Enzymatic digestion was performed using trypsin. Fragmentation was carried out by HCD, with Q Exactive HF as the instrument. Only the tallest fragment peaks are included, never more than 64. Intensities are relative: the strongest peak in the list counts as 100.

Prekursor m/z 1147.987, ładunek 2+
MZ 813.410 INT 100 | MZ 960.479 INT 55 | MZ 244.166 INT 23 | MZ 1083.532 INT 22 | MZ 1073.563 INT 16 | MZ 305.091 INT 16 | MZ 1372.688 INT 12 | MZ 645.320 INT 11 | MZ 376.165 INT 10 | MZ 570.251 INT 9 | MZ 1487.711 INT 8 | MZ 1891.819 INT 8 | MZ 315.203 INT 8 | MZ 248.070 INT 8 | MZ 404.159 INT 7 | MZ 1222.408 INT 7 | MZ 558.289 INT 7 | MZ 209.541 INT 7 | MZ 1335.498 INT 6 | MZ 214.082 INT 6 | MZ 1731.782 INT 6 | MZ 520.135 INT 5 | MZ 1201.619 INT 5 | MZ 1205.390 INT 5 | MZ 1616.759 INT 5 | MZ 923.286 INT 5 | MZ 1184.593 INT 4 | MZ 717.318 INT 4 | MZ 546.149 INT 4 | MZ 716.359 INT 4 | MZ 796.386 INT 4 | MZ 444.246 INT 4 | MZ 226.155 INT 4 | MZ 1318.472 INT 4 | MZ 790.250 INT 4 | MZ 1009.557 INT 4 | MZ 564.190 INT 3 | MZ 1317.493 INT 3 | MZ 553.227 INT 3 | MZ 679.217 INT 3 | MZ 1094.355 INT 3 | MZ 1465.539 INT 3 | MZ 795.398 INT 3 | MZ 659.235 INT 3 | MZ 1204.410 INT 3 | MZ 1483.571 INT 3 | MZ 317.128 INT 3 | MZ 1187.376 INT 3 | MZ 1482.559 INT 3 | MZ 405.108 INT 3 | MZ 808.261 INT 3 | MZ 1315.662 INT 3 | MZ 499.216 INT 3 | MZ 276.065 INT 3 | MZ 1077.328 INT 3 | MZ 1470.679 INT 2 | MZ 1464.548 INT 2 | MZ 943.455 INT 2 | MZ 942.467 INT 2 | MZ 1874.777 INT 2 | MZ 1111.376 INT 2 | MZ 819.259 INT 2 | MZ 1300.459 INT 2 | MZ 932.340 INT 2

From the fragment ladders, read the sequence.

The precursor's neutral mass is 2293.959 Da, given m/z 1147.987 and charge 2+.

y series, read from the C-terminus, beginning at water plus a proton (19.018):
y2 244.166: +225.148 = a gap, perhaps K + P
y3 315.203: +71.037 = A
y4 444.246: +129.043 = E
y5 558.289: +114.043 = N
y6 645.320: +87.031 = S
y7 716.359: +71.039 = A
y8 813.410: +97.051 = P
y9 960.479: +147.069 = F
y10 1073.563: +113.084 = L/I
y11 1201.619: +128.056 = Q
y12 1315.662: +114.043 = N
y13 1372.688: +57.026 = G
y14 1487.711: +115.023 = D
y15 1616.759: +129.048 = E
y16 1731.782: +115.023 = D
y17 1891.819: +160.037 = C(+57.02)
Remainder from the last y ion to MH+: 403.15 = residues left unassigned

b series (read from the N-terminus; start 1.007, a proton):
b2 248.070: +247.063 = a gap, perhaps C(+57.02) + S
b3 305.091: +57.021 = G
b4 404.159: +99.068 = V
b5 564.190: +160.031 = C(+57.02)
b6 679.217: +115.027 = D
b7 808.261: +129.044 = E
b8 923.286: +115.025 = D
b10 1094.355: +171.069 = a gap, perhaps G + N
b11 1222.408: +128.053 = Q
b12 1335.498: +113.090 = L/I
b13 1482.559: +147.061 = F

Together the steps give <gap 247.063>GVC[+57.0215]DEDGNQLFPASNEA<gap 225.148>, with each open stretch written as its mass. I and L are not distinguished.

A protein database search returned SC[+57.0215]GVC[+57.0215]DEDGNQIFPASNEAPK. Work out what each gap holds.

Gap 247.063 -> SC[+57.0215] (247.063)
Gap 225.148 -> PK (225.148)
Total: 2293.958 Da calculated, 2293.959 Da from the precursor.

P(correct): 99%
Explained peaks:
y2-H2O 226.16
y2 244.17
b2 248.07
int(C[+57.0215]D) 276.07
b3 305.09
y3 315.20
int(C[+57.0215]GV) 317.13
a4 376.17
b4 404.16
int(C[+57.0215]DE) 405.11
y4 444.25
int(PASNE) 499.22
int(C[+57.0215]DED) 520.14
y5 558.29
b5 564.19
int(PASNEA) 570.25
y6 645.32
b6 679.22
y7 716.36
b7-H2O 790.25
y8-H2O 795.40
y8-NH3 796.39
b7 808.26
y8 813.41
b8 923.29
y9-H2O 942.47
y9-NH3 943.46
y9 960.48
y10 1073.56
b10-NH3 1077.33
b10 1094.36
y11-NH3 1184.59
y11 1201.62
b11-H2O 1204.41
b11-NH3 1205.39
b11 1222.41
y12 1315.66
b12-H2O 1317.49
b12-NH3 1318.47
b12 1335.50
y13 1372.69
b13-H2O 1464.55
b13-NH3 1465.54
y14-NH3 1470.68
b13 1482.56
b13 M+1 1483.57
y14 1487.71
y15 1616.76
y16 1731.78
y17-NH3 1874.78
y17 1891.82